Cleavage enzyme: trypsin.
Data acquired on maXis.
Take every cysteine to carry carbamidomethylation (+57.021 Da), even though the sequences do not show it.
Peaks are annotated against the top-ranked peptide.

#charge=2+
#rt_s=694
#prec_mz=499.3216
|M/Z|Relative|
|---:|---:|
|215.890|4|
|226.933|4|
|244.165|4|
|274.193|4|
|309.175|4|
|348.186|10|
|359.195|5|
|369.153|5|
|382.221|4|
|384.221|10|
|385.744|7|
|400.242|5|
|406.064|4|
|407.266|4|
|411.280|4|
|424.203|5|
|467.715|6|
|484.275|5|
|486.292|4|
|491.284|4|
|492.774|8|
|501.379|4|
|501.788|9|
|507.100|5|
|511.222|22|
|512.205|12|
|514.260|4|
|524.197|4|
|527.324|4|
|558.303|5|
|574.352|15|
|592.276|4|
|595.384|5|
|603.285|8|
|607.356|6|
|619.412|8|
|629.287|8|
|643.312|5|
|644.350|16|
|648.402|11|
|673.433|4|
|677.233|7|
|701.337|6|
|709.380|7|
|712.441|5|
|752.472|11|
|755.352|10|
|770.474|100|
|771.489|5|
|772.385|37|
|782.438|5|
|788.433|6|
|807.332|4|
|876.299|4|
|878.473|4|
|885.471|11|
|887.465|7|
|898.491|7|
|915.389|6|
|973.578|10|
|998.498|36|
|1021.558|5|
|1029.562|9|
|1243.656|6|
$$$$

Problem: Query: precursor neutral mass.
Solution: 996.629 Da, which is the difference m/z − 1.00728 multiplied by 2.

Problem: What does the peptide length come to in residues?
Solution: A total of 9 residues.

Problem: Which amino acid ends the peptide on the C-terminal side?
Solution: Lysine (K)

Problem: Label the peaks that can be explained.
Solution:
  348.19 y3+
  574.35 y5+
  673.43 y6+
  770.47 y7+
  385.74 y7++
  752.47 y7-H2O+
  407.27 b4-NH3+

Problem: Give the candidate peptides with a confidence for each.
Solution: VKPVLLNSK
Confidence: 95%

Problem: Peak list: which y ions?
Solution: y3, y5, y6 and y7.

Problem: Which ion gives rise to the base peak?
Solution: What appears at m/z 770.474 is y7+, namely the last 7 residues (PVLLNSK), charge 1+.